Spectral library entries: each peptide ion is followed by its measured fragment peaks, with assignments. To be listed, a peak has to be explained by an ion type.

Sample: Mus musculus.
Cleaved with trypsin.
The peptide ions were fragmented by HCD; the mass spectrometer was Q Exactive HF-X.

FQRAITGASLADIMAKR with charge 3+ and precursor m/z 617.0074
159.076: 126 (int. TG)
173.129: 159 (int. SL-CO)
175.119: 277 (y1)
187.071: 107 (int. AD)
201.124: 147 (int. SL)
374.252: 192 (y3)
402.723: 186 (y7++)
423.233: 106 (b8++)
457.744: 210 (b9-H2O++)
466.750: 112 (b9++)
505.290: 517 (y4)
514.286: 107 (b10-H2O++)
733.400: 894 (y6)
774.432: 149 (b7)
804.439: 999 (y7)
817.469: 135 (a8)
845.463: 252 (b8)
914.484: 369 (b9-H2O)
917.525: 151 (y8)
932.494: 621 (b9)
1004.561: 161 (y9)
1231.635: 197 (b12)
Match probability: 0.99